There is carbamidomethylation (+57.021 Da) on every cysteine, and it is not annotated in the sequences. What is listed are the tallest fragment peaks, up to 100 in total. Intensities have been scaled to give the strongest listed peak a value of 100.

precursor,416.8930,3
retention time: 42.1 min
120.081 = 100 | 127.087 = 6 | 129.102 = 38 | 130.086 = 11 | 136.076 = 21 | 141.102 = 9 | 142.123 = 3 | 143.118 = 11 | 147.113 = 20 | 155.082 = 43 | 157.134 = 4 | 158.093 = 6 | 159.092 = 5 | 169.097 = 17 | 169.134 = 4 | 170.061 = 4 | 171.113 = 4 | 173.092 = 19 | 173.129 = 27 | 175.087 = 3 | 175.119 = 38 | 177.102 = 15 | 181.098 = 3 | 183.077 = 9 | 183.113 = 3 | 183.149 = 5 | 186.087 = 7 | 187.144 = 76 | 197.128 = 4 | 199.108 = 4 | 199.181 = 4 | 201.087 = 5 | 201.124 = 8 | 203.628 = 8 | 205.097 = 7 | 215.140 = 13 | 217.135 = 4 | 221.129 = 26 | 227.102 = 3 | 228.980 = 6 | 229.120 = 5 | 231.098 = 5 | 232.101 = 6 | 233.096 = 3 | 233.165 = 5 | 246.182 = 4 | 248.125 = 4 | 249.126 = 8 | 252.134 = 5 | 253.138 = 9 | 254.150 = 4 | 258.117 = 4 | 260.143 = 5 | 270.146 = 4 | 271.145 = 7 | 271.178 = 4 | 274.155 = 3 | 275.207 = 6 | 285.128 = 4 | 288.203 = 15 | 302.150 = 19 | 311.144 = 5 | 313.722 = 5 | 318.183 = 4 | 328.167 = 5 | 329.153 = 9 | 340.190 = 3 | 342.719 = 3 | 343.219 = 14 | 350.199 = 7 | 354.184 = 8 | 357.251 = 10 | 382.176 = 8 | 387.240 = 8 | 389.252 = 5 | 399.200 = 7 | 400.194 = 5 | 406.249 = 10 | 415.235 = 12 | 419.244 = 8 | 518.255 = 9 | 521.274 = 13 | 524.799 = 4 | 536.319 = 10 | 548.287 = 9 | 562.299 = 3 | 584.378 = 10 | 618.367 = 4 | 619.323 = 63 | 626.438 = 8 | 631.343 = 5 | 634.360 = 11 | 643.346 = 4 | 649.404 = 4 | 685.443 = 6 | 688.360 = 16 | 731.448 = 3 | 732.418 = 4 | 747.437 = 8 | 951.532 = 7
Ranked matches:
1. EAPGFLLDMKK (0.99)
Chemical formula: C57H93N13O16S
Error: -1.0 ppm
Neutral mass: 1247.657 Da
Order not fixed by the main ion series: E1-A2, G4-F5
What each peak is: 120.081 (F immonium), 129.102 (y1-H2O), 130.086 (y1-NH3), 147.113 (y1), 173.092 (a2), 183.077 (b2-H2O), 201.087 (b2), 203.628 (y3 2+), 252.134 (y4-H2O 2+), 270.146 (a3), 275.207 (y2), 302.150 (internal PGF), 318.183 (internal GFL), 350.199 (y9 3+), 406.249 (y3), 415.235 (internal PGFL), 521.274 (y4), 524.799 (y9 2+), 634.360 (y5), 643.346 (internal PGFLLD), 747.437 (y6), 951.532 (y8)

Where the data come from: Sample conditions: organism: Metallosphaera javensis; material: whole cells; treatment: none (host monoculture). Digested with trypsin. MS2 spectra: HCD, acquired on Orbitrap Exploris 480.